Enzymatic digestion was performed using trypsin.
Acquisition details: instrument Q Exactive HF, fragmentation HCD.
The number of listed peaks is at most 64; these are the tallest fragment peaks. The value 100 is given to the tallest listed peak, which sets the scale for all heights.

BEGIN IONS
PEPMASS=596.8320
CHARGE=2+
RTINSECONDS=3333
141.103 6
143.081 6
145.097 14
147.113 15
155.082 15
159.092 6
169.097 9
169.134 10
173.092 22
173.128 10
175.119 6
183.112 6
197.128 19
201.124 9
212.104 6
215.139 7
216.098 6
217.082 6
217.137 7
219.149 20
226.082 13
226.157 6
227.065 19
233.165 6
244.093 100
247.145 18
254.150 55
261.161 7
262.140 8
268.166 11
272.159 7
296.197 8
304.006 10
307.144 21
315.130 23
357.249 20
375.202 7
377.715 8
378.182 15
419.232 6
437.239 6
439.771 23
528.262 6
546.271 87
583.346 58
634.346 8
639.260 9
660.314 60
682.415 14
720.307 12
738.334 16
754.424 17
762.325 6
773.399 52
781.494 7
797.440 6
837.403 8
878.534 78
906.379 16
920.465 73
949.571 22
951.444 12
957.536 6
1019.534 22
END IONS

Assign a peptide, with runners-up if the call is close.
DQAPVVPEPLK
Est. probability: 99%

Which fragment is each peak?
b2 = 244.09, y8 = 878.53, y5 = 583.35, b3 = 315.13, y8^2 = 439.77, y9 = 949.57, y3 = 357.25, b2-NH3 = 227.07, y1 = 147.11, y6 = 682.42, b2-H2O = 226.08, internal APV = 268.17, internal PVV = 296.20, internal PEPL = 437.24, a2 = 216.10

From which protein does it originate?
Microtubule associated protein 6 (MAP6, E1B919), residues 656 to 666.

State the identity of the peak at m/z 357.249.
Peak m/z 357.249 -> y3: the last 3 residues (PLK), charge 1+.

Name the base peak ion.
The peak at m/z 244.093 is assigned to b2, which represents the first 2 residues (DQ), charge 1+.